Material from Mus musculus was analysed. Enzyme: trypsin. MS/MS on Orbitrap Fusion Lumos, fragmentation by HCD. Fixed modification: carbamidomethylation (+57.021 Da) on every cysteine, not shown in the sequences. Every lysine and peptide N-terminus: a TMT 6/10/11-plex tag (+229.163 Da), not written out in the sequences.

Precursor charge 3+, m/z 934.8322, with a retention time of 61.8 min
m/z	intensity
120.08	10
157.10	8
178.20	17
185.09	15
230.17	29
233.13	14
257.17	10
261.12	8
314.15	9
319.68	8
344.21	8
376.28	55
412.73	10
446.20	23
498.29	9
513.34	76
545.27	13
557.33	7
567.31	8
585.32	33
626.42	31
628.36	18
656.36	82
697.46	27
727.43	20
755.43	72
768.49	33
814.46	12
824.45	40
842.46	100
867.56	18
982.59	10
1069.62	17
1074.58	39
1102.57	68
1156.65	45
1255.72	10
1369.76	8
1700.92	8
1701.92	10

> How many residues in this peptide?
Residue count: 24.

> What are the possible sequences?
1) GGPGSAVSPYPSFNVSSDVAALHK [confident]

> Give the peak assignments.
ion	m/z
b8	842.46
b6	656.36
y2	513.34
b7	755.43
b10	1102.57
y1	376.28
y9	1156.65
b8-H2O	824.45
a10	1074.58
b5	585.32
y5	768.49
y3	626.42
intact tag	230.17
y4	697.46
internal PSFN	446.20
a7	727.43
y6	867.56
y10++	628.36
y8	1069.62
internal SP	185.09
internal PY-CO	233.13
internal PSFNV	545.27
a8	814.46
y10	1255.72
y14 13C	1701.92
y7	982.59
y2++	257.17
imm(F)	120.08
b4	498.29
y14	1700.92
b5-H2O	567.31
internal PY	261.12
y11	1369.76
internal SP-CO	157.10
b2	344.21
a5	557.33

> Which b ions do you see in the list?
b2, b4, b5, b6, b7, b8 and b10.

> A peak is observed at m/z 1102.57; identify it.
It is b10 at m/z 1102.57: the first 10 residues (GGPGSAVSPY), charge 1+.

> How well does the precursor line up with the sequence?
Calc. m/z 934.8324, error -0.2 ppm.